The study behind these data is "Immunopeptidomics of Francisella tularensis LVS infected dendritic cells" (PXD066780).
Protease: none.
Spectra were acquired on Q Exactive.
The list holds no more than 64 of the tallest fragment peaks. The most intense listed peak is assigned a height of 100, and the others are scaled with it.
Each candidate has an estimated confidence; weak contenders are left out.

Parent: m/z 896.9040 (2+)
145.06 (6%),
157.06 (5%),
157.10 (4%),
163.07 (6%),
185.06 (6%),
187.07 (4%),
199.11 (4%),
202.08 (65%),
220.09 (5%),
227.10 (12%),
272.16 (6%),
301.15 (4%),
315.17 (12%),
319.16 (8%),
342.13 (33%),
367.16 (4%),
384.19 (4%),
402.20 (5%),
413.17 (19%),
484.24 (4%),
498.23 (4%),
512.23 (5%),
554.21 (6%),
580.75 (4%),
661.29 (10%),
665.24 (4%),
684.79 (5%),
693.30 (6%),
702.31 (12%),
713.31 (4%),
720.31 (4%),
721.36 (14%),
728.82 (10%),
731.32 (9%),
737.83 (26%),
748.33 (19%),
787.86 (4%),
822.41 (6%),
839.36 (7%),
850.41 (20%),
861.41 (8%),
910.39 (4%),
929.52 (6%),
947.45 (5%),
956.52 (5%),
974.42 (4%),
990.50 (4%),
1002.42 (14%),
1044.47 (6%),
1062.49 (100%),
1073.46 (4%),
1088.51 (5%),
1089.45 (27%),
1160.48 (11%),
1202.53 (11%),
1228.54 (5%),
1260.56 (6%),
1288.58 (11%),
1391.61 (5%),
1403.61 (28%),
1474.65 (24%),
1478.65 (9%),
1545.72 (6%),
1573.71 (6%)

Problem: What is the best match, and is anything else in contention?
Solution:
  SNLSYREPDPEDAVGGS [confident, 99%]

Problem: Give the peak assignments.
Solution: 163.07 y2, 220.09 y3, 319.16 y4, 731.32 y8, 1228.54 y12, 1391.61 y13, 1478.65 y14, 202.08 b2, 315.17 b3, 402.20 b4, 721.36 b6, 850.41 b7, 947.45 b8, 1062.49 b9, 1288.58 b11, 1403.61 b12, 702.31 b12^2, 1474.65 b13, 737.83 b13^2, 1573.71 b14, 145.06 y2-18, 301.15 y4-18, 713.31 y8-18, 185.06 b2-17, 384.19 b4-18, 1044.47 b9-18, 693.30 b12-18^2, 728.82 b13-18^2, 822.41 a7, 1545.72 a14, 157.10 int VG, 187.07 int DA, 199.11 int EP-28, 227.10 int EP, 342.13 int EPD, 413.17 int PEDA, 498.23 int REPD, 512.23 int PEDAV, 554.21 int PDPED

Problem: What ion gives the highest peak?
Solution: That's b9 at m/z 1062.49, in other words the first 9 residues (SNLSYREPD), charge 1+.

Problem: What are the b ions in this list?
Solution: b2, b3, b4, b6, b7, b8, b9, b11, b12, b13 and b14.

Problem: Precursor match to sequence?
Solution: The calculated m/z equals 896.9028; accordingly, the error equals +1.3 ppm.

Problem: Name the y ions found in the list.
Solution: y2, y3, y4, y8, y12, y13 and y14.